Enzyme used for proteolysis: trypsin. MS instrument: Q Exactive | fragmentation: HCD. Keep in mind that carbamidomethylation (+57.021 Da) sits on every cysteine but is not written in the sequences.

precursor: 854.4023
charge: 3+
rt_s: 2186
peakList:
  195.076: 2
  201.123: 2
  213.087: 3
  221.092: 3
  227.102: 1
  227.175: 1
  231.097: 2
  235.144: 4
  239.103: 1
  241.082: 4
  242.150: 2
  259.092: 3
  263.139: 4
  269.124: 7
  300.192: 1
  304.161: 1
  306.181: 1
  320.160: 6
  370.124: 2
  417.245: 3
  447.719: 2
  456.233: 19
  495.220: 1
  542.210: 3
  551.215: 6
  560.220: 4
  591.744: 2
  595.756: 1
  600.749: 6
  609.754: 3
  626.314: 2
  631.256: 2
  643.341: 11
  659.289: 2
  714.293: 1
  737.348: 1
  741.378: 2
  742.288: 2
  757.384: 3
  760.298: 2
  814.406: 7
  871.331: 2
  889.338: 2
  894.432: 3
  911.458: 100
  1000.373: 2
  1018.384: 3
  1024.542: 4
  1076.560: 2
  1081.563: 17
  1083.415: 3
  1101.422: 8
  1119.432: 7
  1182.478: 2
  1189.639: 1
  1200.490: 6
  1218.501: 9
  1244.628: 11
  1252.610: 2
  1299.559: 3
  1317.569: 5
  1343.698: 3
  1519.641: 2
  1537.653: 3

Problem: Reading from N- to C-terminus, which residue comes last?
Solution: Arginine, written R.

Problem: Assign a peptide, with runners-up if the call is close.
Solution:
1. EEEDKEEETVVYGIPGNPELER (very strong)

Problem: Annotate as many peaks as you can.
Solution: y2 (304.161), y3 (417.245), y5 (643.341), y6 (757.384), y7 (814.406), y8 (911.458), y8²⁺ (456.233), y9 (1024.542), y10 (1081.563), y11 (1244.628), y12 (1343.698), b2 (259.092), b5 (631.256), b6 (760.298), b7 (889.338), b8 (1018.384), b9 (1119.432), b9²⁺ (560.220), b10 (1218.501), b10²⁺ (609.754), b11 (1317.569), b11²⁺ (659.289), b13 (1537.653), y5-NH3 (626.314), y8-NH3 (894.432), y8-NH3²⁺ (447.719), b2-H2O (241.082), b3-H2O (370.124), b6-H2O (742.288), b7-H2O (871.331), b8-H2O (1000.373), b9-H2O (1101.422), b9-H2O²⁺ (551.215), b10-H2O (1200.490), b10-H2O²⁺ (600.749), b11-H2O (1299.559), b13-H2O (1519.641), a2 (231.097), int. TV (201.123), int. YG (221.092), int. PE (227.102), int. VY-CO (235.144), int. VY (263.139), int. PGN (269.124), int. TVV (300.192), int. VYG (320.160), int. PGNPE (495.220)

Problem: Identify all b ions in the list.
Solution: b2, b5, b6, b7, b8, b9, b10, b11 and b13.

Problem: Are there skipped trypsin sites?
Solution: Missed sites: 1, after K5.